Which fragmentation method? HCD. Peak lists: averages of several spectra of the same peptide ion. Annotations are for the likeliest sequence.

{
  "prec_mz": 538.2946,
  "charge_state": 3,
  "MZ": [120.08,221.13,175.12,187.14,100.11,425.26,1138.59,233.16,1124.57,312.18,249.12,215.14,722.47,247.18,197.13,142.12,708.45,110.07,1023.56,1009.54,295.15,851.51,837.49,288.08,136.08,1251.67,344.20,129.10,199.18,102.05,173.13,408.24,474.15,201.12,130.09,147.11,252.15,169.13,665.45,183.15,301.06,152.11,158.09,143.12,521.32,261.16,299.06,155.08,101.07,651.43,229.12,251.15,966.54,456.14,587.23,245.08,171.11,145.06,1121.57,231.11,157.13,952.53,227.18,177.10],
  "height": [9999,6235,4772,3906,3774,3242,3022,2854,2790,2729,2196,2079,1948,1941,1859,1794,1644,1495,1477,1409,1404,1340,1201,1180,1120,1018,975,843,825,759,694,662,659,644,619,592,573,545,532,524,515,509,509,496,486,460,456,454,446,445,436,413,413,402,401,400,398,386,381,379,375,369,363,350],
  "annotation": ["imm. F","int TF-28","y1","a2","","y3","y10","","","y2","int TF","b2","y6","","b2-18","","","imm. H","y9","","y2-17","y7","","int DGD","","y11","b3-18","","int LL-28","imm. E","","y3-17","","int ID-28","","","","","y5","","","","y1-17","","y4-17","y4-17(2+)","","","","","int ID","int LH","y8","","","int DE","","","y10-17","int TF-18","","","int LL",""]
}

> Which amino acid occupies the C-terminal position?
Arginine (R)

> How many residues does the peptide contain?
Its length is 14 residues.

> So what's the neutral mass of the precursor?
M = (m/z − 1.00728) × 3 = 1611.862 Da.

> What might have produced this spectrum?
ITFIDGDEGI[Methyl]LLHR
Estimated probability: 99%